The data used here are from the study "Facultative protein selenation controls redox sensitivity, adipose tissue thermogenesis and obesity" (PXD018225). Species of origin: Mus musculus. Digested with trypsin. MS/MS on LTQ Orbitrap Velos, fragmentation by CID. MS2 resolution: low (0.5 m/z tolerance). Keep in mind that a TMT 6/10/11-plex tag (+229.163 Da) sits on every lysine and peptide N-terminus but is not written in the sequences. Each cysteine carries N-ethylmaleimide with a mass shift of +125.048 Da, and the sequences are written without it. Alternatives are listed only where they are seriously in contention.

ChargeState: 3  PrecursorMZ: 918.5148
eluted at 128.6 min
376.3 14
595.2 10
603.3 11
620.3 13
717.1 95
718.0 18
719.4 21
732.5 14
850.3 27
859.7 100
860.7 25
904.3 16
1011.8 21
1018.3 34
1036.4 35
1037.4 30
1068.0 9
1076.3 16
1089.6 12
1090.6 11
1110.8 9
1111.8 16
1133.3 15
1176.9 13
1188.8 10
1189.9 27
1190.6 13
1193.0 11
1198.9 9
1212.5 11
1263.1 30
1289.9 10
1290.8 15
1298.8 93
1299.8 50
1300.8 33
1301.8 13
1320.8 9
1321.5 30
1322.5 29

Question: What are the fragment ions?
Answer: 376.3 y1 +K, 603.3 y3 +NL, 732.5 y4 +E, 1089.6 y5 +K, 1188.8 y6 +V, 717.1 y8++ +LM, 859.7 y11++ +LGD, 1018.3 y14++ +MAD, 1176.9 y17++ +MSV, 1212.5 y18++ +A, 620.3 b4, 719.4 b5 +V, 850.3 b6 +M, 1036.4 b8 +AD, 1321.5 b11 +LGD, 1011.8 b15++, 1076.3 b16++ +E, 1133.3 b17++ +N, 1189.9 b18++ +L, 1322.5 b11 13C

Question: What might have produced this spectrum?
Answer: TAMSVMADLGDLMVKENLK
Confidence in the match: 99%
Other contenders: none found

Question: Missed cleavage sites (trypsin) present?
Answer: Uncut after K15; total 1.

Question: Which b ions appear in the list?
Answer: b4, b5, b6, b8, b11, b15, b16, b17 and b18.

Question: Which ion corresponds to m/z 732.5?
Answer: m/z: 732.5 | Ion: y4 | Description: the last 4 residues (ENLK), charge 1+

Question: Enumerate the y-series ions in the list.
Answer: y1, y3, y4, y5, y6, y8, y11, y14, y17 and y18.